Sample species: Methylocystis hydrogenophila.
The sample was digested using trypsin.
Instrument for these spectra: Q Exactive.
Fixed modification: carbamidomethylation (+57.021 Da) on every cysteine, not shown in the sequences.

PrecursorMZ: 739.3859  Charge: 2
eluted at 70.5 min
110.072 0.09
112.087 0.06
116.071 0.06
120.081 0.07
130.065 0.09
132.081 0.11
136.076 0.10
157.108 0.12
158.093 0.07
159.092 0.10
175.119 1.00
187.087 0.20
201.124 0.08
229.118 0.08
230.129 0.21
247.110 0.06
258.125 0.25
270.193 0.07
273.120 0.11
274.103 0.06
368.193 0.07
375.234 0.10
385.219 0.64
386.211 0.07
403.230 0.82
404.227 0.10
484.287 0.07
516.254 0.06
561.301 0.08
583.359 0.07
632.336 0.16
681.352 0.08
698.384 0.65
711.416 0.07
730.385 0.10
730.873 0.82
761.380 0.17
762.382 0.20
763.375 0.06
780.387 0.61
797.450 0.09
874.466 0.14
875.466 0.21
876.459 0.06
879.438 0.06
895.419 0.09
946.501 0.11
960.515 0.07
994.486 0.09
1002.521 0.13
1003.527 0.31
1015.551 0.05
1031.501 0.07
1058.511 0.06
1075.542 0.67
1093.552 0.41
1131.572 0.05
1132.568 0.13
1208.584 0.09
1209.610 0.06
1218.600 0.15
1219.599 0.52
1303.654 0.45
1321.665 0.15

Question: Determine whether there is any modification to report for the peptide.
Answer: No, none to report.

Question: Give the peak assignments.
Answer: [(175.119, "y1"), (403.230, "y3"), (780.387, "y6"), (895.419, "y7"), (994.486, "y8"), (1093.552, "y9"), (1208.584, "y10"), (1321.665, "y11"), (270.193, "b2"), (385.219, "b3"), (484.287, "b4"), (583.359, "b5"), (698.384, "b6"), (797.450, "b7"), (960.515, "b8"), (1075.542, "b9"), (1303.654, "b11"), (157.108, "y1-H2O"), (158.093, "y1-NH3"), (273.120, "y2-NH3"), (762.382, "y6-H2O"), (368.193, "b3-NH3"), (681.352, "b6-NH3"), (1058.511, "b9-NH3"), (730.385, "precursor-H2O++"), (730.873, "precursor-NH3++"), (201.124, "internal LD-CO"), (229.118, "internal LD"), (112.087, "imm R-NH3"), (136.076, "imm Y")]

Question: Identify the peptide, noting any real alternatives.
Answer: RLDVVDVYDLDR
Certainty: firm, 99%

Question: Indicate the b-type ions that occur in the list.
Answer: b2, b3, b4, b5, b6, b7, b8, b9 and b11.

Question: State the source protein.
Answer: Sox C-terminal domain-containing protein (EHO51_04740, A0A3G8M361, Methylocystis rosea), residues 48 to 59; number of other genes with the same peptide: 1.